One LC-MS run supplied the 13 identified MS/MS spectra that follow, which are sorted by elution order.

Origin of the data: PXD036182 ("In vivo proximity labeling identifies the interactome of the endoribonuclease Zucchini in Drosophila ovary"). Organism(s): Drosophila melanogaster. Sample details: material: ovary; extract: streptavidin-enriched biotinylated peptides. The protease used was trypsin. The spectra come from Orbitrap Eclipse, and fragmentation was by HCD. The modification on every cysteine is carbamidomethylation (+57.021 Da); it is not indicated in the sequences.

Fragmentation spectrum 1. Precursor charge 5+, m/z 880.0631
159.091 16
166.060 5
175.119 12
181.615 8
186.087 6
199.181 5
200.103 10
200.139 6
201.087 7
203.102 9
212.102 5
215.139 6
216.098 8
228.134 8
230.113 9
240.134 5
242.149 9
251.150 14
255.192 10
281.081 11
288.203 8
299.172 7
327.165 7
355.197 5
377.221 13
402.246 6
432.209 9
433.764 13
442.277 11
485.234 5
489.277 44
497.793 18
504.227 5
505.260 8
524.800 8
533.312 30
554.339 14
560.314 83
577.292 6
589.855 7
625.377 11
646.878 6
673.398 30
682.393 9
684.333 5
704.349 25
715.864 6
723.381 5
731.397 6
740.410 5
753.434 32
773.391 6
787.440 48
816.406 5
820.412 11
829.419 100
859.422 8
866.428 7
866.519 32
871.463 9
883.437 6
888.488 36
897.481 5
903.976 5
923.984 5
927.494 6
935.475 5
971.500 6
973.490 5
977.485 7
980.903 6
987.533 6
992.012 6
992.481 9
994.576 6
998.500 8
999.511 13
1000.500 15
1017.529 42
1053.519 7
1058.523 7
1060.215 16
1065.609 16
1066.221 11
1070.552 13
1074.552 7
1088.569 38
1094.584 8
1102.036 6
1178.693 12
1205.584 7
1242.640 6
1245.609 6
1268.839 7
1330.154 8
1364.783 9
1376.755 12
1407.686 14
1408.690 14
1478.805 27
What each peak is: y5 at 560.31, y7 at 787.44, y4 at 489.28, y9 at 1017.53, y10 at 1088.57, y8 at 888.49, b7 at 753.43, b8 at 866.52, y6 at 673.40, b10++ at 533.31, b14 at 1478.81, b9++ at 497.79, b10 at 1065.61, y9-NH3 at 1000.50, b5 at 554.34, y10-H2O at 1070.55, b8++ at 433.76, b7++ at 377.22, y1 at 175.12, b11 at 1178.69, b6 at 625.38, int. QA at 200.10, b13++ at 682.39, int. QL at 242.15, y8-NH3 at 871.46, int. VQ at 228.13, b10-NH3++ at 524.80, int. TN at 216.10, y2 at 288.20, int. AE at 201.09, int. VQA at 299.17, b11++ at 589.86, int. NA at 186.09, b9 at 994.58, y3 at 402.25, b14-NH3++ at 731.40, int. VQ-CO at 200.14, b12++ at 646.88, y26+++ at 973.49, int. PN at 212.10
Peptide matches:
1. LGRVQAQLQALNADPNYQKLKNSEDIAESLAETNLASNIR [high]
Matched intensity: 55%; Protein's organism: Drosophila melanogaster

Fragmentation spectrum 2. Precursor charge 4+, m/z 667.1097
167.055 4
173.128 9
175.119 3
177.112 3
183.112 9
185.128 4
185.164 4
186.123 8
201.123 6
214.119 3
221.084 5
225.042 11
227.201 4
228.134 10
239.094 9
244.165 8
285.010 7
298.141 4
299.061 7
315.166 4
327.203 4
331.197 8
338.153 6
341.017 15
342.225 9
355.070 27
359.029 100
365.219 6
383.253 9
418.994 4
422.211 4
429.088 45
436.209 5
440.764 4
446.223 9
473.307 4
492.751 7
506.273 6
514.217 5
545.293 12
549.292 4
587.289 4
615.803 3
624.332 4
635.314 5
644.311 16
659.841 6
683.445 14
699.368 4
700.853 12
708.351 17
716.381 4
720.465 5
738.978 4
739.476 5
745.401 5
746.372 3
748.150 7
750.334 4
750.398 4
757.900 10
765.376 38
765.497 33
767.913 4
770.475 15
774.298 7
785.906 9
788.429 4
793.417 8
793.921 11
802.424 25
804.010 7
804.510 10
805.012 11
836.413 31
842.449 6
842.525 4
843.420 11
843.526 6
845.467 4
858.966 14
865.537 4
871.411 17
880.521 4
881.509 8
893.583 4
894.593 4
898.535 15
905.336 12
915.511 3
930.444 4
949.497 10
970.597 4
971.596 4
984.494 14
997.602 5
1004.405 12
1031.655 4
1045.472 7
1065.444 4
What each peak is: y7 at 765.38, y8 at 836.41, b14++ at 802.42, y6 at 708.35, b15++ at 858.97, y5 at 545.29, b14-H2O++ isotope at 793.92, b13-H2O++ at 757.90, y9 at 949.50, y4 at 446.22, y3 at 331.20, b14-H2O++ at 793.42, y2 at 244.17, b11++ at 659.84, b6 at 699.37, b12++ at 716.38, b16++ at 915.51
Peptide matches:
1. DKDLNLAYRTQLTALLAGYVDSPK [high]
Matched intensity: 23%; Protein's organism: Drosophila melanogaster

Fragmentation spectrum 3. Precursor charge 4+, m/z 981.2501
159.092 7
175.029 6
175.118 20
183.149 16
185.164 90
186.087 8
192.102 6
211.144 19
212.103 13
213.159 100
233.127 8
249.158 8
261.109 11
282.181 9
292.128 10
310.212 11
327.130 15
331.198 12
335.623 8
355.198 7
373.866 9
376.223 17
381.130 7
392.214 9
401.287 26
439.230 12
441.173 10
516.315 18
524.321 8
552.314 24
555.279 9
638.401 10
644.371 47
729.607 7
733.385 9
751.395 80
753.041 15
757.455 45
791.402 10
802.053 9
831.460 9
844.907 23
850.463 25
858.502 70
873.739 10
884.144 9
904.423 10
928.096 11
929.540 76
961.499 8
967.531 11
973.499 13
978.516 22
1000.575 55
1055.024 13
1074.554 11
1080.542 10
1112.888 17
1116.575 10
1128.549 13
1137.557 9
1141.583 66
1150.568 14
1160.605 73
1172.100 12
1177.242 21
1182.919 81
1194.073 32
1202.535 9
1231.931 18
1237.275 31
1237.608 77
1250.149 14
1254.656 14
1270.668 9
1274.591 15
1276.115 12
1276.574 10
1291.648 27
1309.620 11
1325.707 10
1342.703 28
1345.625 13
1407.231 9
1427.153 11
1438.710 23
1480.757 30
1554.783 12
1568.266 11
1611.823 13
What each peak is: b2 at 213.16, a2 at 185.16, y29+++ at 1182.92, y30+++ isotope at 1237.61, y8 at 929.54, y10 at 1160.61, y7 at 858.50, y9 at 1000.58, y5 at 644.37, y6 at 757.46, y30+++ at 1237.28, y11 at 1291.65, y3 at 401.29, y12 at 1438.71, y1 at 175.12, y4 at 516.32, b3 at 376.22, int. PND at 327.13, y28+++ at 1150.57, int. PN at 212.10, int. PNDN at 441.17
Peptide matches:
1. VLYPNDNFFEGKELRLKQEYFMCAATLQDIIR [fairly high]
Matched intensity: 49%; Protein's organism: Drosophila melanogaster

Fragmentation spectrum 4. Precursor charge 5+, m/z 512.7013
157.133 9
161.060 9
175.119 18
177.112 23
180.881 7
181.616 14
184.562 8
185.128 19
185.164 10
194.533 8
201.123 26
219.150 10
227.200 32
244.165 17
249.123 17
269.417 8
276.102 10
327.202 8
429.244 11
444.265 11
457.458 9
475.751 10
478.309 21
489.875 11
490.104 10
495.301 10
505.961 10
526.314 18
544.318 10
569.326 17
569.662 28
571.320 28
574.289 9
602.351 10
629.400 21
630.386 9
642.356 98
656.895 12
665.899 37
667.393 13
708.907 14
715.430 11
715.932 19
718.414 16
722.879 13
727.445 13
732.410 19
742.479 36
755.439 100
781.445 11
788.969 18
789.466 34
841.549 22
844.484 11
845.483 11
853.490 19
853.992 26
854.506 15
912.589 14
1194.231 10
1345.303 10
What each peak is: b7 at 755.44, b6 at 642.36, y12++ at 665.90, y15+++ isotope at 569.66, b5 at 571.32, y15++ isotope at 853.99, b2 at 185.13, y15++ at 853.49, y14+++ at 526.31, y14++ at 788.97, y15+++ at 569.33, y2 at 244.17, b8 at 854.51, a7 at 727.45, y12-H2O++ at 656.90, y12+++ at 444.27, y15-H2O++ at 844.48, y13++ at 715.43, y16+++ at 602.35, a2 at 157.13, y11++ at 630.39
Peptide matches:
1. ALRTEAIVEFVASGSRLRIFVPK [fairly high]
Matched intensity: 47%; Protein's organism: Drosophila melanogaster

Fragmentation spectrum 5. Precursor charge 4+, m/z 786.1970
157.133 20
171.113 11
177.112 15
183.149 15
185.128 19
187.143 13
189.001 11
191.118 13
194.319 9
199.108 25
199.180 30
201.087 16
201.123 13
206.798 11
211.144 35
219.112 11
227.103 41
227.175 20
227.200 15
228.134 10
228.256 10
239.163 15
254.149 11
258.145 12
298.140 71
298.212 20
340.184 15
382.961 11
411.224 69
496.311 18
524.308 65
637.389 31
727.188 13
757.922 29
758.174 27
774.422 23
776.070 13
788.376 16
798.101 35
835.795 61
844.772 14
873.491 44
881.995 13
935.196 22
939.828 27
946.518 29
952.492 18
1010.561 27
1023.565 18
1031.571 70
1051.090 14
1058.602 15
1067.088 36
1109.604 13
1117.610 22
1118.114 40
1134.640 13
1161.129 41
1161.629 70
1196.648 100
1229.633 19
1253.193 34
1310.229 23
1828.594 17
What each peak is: y21++ at 1196.65, int. PEA at 298.14, y20++ isotope at 1161.63, y17++ at 1031.57, b4 at 411.22, b5 at 524.31, y22+++ at 835.80, y23+++ at 873.49, int. PE at 227.10, y20++ at 1161.13, y19++ isotope at 1118.11, y18++ at 1067.09, y21+++ at 798.10, b2 at 211.14, y22++ at 1253.19, b6 at 637.39, int. LI-CO at 199.18, y15++ at 946.52, y27++++ at 757.92, y27++++ isotope at 758.17, int. PE-CO at 199.11, y20+++ at 774.42, y19++ at 1117.61, int. AL-CO at 157.13, int. ALI at 298.21, int. LI at 227.18, int. AL at 185.13, a5 at 496.31, int. EA at 201.09, b3 at 340.18, a2 at 183.15, y14++ at 882.00, y2-NH3 at 258.15, int. GI at 171.11, int. LN at 228.13
Peptide matches:
1. IPEALIIASTAGIETLNRTQTRYLLQQK [fairly high]
Matched intensity: 73%; Protein's organism: Drosophila melanogaster

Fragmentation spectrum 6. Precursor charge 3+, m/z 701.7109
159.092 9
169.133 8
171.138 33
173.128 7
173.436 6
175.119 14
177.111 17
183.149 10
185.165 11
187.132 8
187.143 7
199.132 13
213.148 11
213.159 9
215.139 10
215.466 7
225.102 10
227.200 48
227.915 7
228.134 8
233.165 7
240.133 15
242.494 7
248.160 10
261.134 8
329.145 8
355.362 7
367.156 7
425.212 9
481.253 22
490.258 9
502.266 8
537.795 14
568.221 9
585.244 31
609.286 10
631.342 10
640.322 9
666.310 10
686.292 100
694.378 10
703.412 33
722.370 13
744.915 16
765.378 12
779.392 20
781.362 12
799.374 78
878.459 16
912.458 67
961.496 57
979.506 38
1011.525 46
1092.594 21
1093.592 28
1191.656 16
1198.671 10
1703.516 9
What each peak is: y5 at 686.29, y6 at 799.37, y7 at 912.46, b10-H2O at 961.50, y8 at 1011.53, b10 at 979.51, y4 at 585.24, b11 isotope at 1093.59, b11 at 1092.59, b8 at 779.39, b9 at 878.46, b12 at 1191.66, y1 at 175.12, b7 at 722.37, y6-H2O at 781.36, int. IV-CO at 185.17, int. TI at 215.14, a2 at 183.15, a7 at 694.38, int. PEPDAV at 609.29, y4-NH3 at 568.22, int. IV at 213.16, y3 at 425.21, int. AVG at 228.13, int. TI-CO at 187.14
Peptide matches:
1. IPEPDAVGVTIVLLTCSYR [high]
Matched intensity: 61%; Protein's organism: Drosophila melanogaster

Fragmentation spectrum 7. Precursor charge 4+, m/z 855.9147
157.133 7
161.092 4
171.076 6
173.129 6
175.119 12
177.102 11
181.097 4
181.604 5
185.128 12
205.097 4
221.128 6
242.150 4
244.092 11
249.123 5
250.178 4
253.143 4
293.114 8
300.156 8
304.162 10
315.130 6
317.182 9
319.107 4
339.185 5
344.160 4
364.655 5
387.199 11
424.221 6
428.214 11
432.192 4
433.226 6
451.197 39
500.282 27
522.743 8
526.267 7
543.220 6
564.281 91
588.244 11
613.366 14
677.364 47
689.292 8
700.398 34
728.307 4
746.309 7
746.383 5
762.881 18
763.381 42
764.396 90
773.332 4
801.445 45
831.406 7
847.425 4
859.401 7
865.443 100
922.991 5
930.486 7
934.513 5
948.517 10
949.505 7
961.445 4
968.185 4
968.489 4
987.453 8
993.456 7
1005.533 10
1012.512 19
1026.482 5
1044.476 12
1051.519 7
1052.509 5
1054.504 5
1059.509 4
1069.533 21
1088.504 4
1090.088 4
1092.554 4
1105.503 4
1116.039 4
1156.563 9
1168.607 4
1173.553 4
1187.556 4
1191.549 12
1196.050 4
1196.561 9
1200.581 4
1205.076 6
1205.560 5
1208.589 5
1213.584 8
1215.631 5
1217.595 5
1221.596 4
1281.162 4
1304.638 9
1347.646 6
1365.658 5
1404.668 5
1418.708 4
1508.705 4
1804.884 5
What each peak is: y7 at 865.44, y4 at 564.28, y6 at 764.40, y5 at 677.36, y7-CH4SO at 801.45, y3 at 451.20, y6-CH4SO at 700.40, y4-CH4SO at 500.28, y9 at 1069.53, y8 at 1012.51, y5-CH4SO at 613.37, b10 at 1044.48, y1 at 175.12, b2 at 185.13, b11 at 1191.55, b5 at 588.24, y3-CH4SO at 387.20, b4 at 428.21, int. DQ at 244.09, int. GF-CO at 177.10, y8-CH4SO at 948.52, y2 at 304.16, y9-CH4SO at 1005.53, b12 at 1304.64, y10 at 1156.56, y11-NH3 at 1196.56, b3 at 300.16, y11 at 1213.58, b6 at 689.29, b9 at 987.45, y19-H2O++ at 993.46, a2 at 157.13, y9-H2O++ at 526.27, a8 at 831.41, b7 at 746.31, y9-H2O at 1051.52, b8 at 859.40, y7-H2O++ at 424.22, y7++ at 433.23, int. FT-CO at 221.13, int. ADQ at 315.13, b24++ at 1205.08, y23++ at 1217.60, y6-H2O at 746.38, y9-NH3 at 1052.51, y5++ at 339.19, int. FT at 249.12, y23-H2O++ at 1208.59, b7-H2O at 728.31, int. LQ at 242.15, int. CTGL at 432.19, int. CTG at 319.11, int. GF at 205.10
Peptide matches:
1. LADQCTGLQGFLIFHSFGGGTGSGFTSLLM[Oxidation]ER [high]
Matched intensity: 75%

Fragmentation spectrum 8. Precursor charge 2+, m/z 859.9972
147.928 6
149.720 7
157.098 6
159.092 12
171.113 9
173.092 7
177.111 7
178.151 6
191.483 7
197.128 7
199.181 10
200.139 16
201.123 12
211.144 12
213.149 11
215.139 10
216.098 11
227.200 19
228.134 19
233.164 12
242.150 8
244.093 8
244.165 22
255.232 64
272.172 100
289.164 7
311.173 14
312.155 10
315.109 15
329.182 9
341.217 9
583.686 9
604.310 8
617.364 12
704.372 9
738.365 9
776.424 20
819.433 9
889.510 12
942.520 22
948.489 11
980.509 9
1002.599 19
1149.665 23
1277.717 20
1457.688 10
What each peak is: y2 at 272.17, y9 at 1149.67, y6 at 776.42, y10 at 1277.72, y8 at 1002.60, b3-H2O at 311.17, y7 at 889.51, b2 at 215.14, b3-NH3 at 312.16, b3 at 329.18, b2-H2O at 197.13
Peptide matches:
1. LTNIQFLILYIDPR [high]
Matched intensity: 36%; Protein's organism: Drosophila melanogaster

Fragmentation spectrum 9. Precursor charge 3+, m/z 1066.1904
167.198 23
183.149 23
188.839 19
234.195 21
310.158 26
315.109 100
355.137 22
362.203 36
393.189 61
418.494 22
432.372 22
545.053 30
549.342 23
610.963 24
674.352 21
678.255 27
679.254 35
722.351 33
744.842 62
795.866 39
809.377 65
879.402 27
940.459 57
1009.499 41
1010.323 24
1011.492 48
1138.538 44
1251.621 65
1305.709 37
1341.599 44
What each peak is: y11 at 1251.62, y7 at 809.38, b13++ at 744.84, b8 at 940.46, b9 at 1011.49, b12 at 1341.60, y10 at 1138.54, y9 at 1009.50, y3 at 362.20, y6 at 722.35, b16-H2O++ at 879.40
Peptide matches:
1. [Gln->pyro-Glu]-QREGLEMIASENFTSVAVLESLSSCLTNK [fairly high]
Matched intensity: 47%; Protein's organism: Drosophila melanogaster

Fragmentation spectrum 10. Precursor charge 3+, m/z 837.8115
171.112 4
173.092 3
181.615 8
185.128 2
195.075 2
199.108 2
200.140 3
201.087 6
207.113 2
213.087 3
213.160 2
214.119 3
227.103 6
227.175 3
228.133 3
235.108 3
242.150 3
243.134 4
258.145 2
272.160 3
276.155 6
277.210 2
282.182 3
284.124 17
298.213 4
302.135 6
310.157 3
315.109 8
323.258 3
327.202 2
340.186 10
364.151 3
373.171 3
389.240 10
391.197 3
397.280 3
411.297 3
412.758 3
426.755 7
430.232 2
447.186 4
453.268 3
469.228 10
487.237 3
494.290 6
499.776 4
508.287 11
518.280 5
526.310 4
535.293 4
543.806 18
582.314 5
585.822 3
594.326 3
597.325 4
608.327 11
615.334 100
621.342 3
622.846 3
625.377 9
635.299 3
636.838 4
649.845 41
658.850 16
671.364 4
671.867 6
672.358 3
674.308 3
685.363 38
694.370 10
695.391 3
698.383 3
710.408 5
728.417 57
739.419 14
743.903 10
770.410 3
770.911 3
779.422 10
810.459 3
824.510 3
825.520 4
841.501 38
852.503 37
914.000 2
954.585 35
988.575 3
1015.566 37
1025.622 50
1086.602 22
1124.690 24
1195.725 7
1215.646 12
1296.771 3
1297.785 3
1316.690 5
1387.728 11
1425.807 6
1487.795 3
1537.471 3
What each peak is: y5 at 615.33, y6 at 728.42, y9 at 1025.62, b12-H2O++ at 649.85, b13-H2O++ at 685.36, y7 at 841.50, b9 at 1015.57, b8 at 852.50, y8 at 954.59, y10 at 1124.69, b10 at 1086.60, b10++ at 543.81, int. AET-H2O at 284.12, b12++ at 658.85, b7 at 739.42, b11 at 1215.65, b13 at 1387.73, b11++ at 608.33, b9++ at 508.29, int. LPE at 340.19, int. PELE at 469.23, y3 at 389.24, b13++ at 694.37, b15++ at 779.42, b14++ at 743.90, b6 at 625.38, y11 at 1195.73, b8++ at 426.76, int. PE at 227.10, y2 at 276.16, int. AE at 201.09, int. AET at 302.14, y13 at 1425.81, b12 at 1316.69, y4 at 518.28, y6-H2O at 710.41, b9-NH3++ at 499.78, b10-NH3++ at 535.29, y5-H2O at 597.33, int. AV at 171.11, int. ALL at 298.21, b5 at 526.31, int. EL at 243.13, y12 isotope at 1297.79, int. VALL at 397.28, a8 at 824.51, int. NL at 228.13, int. TA at 173.09, int. LL at 227.18, int. NL-CO at 200.14, int. TAV at 272.16, int. YAE at 364.15, y12 at 1296.77, b15-NH3++ at 770.91, int. AVA at 242.15, b15-H2O++ at 770.41, b19-H2O++ at 988.58, int. VN at 214.12, int. ALLL at 411.30, int. NLY at 391.20, int. YA at 235.11, int. LLPE at 453.27, int. AETA at 373.17, b4++ at 207.11, int. IVN at 327.20, int. AL at 185.13, y2-H2O at 258.15, int. PE-CO at 199.11, int. IV at 213.16
Peptide matches:
1. AGQRIVNLYAETAVALLLPELEK [high]
Matched intensity: 88%; Protein's organism: Drosophila melanogaster

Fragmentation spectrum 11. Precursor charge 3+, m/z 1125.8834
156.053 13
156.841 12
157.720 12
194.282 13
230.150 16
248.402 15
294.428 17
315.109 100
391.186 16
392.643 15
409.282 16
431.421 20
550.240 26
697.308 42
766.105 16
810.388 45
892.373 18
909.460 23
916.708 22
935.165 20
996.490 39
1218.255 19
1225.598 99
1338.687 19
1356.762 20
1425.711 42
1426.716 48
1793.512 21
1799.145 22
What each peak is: y10 at 1225.60, y12 isotope at 1426.72, y6 at 810.39, y5 at 697.31, y12 at 1425.71, y8 at 996.49, y4 at 550.24, y7 at 909.46, y11 at 1338.69
Peptide matches:
1. QENWKLGTLCDLYDTLSITQSVIFCNTR [fairly high]
Matched intensity: 47%

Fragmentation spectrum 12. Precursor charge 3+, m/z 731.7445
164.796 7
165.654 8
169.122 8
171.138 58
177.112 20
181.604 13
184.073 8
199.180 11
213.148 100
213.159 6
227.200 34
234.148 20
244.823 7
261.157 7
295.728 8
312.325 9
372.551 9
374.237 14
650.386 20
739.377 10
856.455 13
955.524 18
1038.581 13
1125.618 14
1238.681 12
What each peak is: y5 at 650.39, b9 at 955.52, y10 at 1125.62, y3 at 374.24, y9 at 1038.58, b8 at 856.46, y11 at 1238.68, a2 at 199.18, y2 at 261.16
Peptide matches:
1. LLGDLACLVLSSSTIYILNK [fairly high]
Matched intensity: 27%; Protein's organism: Drosophila melanogaster

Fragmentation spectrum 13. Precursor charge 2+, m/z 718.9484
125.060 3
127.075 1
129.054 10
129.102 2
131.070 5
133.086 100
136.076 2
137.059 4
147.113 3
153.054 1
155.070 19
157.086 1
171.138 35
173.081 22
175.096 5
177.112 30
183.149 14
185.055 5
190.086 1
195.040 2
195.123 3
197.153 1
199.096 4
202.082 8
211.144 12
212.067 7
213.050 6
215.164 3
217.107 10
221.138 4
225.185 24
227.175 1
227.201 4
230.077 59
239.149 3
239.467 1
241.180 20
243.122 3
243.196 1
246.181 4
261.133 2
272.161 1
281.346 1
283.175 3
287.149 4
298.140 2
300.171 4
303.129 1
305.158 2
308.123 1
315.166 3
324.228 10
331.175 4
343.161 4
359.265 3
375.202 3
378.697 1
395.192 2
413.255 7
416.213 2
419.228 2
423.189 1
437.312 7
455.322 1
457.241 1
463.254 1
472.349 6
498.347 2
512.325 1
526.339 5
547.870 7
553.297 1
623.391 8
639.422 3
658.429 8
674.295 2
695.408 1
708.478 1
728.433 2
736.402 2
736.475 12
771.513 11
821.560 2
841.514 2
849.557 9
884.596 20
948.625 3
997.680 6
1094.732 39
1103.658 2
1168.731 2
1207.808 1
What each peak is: b2 at 230.08, y9 at 1094.73, y7 at 884.60, int. PIIIWL at 736.48, y6 at 771.51, int. LPI at 324.23, int. PIIIW at 623.39, a2 at 202.08, y5 at 658.43, b2-H2O at 212.07, int. IIW at 413.26, int. LPII at 437.31, y9++ at 547.87, b2-NH3 at 213.05, y8 at 997.68, y4 at 472.35, int. IIIW at 526.34, y2 at 246.18, b3 at 343.16, y3 at 359.27, a3 at 315.17, y1 at 147.11, y1-H2O at 129.10, y10 at 1207.81, b4-NH3 at 423.19, b5 at 553.30, int. WLIV at 512.33, y4-NH3 at 455.32
Peptide matches:
1. DNLPIIIWLIVK [high]
Matched intensity: 37%